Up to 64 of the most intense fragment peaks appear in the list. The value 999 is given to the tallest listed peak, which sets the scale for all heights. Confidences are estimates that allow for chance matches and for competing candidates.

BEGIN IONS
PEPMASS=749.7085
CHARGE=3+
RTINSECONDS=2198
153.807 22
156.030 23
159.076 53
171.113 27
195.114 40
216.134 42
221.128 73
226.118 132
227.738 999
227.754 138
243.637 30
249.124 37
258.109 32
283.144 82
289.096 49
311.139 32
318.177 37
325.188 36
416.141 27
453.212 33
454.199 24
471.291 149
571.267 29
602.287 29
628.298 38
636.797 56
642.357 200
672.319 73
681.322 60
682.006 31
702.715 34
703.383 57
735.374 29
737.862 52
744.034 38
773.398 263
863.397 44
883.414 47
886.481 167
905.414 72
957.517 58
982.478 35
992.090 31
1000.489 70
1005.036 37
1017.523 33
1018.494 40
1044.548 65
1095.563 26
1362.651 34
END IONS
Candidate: YFSKFGDLSSASAIMGNPQVK
Chance of being right: 90%
Modified residues: none | Chemical formula: C101H155N25O31S | Monoisotopic mass: 2246.1042 Da | Mass error: -0.2 ppm | Explained intensity: 35% | Bonds covered: 7 of 20 | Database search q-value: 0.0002 | Precursor neutral mass: 2246.104 Da | Residues whose order the peaks leave open: Y1-F2, S3-A11, G16-N17, P18-K21
Labelled peaks:
m/z 283.144: a2
m/z 311.139: b2
m/z 325.188: PQV internal
m/z 471.291: y4
m/z 602.287: b11(2+)
m/z 636.797: b12-H2O(2+)
m/z 642.357: y6
m/z 672.319: b13-H2O(2+)
m/z 681.322: b13(2+)
m/z 737.862: b14(2+)
m/z 744.034: parent-NH3(3+)
m/z 773.398: y7
m/z 886.481: y8
m/z 957.517: y9
m/z 1044.548: y10

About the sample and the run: The peptides result from digestion with trypsin. Frag. method: HCD.